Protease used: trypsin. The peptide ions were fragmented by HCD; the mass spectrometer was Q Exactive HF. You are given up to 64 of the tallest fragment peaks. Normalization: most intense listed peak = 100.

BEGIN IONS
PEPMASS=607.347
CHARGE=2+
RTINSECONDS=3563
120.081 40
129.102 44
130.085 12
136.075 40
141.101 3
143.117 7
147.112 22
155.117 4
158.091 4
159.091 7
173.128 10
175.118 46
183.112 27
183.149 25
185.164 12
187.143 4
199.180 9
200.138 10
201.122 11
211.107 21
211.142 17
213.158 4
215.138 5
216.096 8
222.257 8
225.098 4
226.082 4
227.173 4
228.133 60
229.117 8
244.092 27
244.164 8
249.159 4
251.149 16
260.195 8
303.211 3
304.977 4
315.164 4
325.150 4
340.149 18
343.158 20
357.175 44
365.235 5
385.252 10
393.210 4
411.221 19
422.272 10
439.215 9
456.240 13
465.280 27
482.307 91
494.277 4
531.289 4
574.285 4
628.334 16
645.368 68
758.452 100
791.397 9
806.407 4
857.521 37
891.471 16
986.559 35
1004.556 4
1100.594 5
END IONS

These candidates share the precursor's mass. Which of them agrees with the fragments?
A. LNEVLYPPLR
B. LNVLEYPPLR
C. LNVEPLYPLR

(A)
Matched fragment ions of the b and y series: 11 for A, 7 for B and 7 for C.

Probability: 0.99
Peak assignments: y6 = 758.45 | y4 = 482.31 | y5 = 645.37 | b2 = 228.13 | y1 = 175.12 | b3 = 357.18 | imm. Y = 136.08 | y7 = 857.52 | y8 = 986.56 | internal NE = 244.09 | y4-NH3 = 465.28 | internal PL-CO = 183.15 | b2-NH3 = 211.11 | internal NEV = 343.16 | b3-NH3 = 340.15 | internal PL = 211.14 | b4 = 456.24 | internal VL-CO = 185.16 | internal EV-CO = 201.12 | a2 = 200.14 | y3 = 385.25 | b4-NH3 = 439.22 | internal NE-CO = 216.10 | internal EV = 229.12 | y9 = 1100.59 | internal NEV-H2O = 325.15 | y1-NH3 = 158.09 | internal NE-H2O = 226.08 | internal VL = 213.16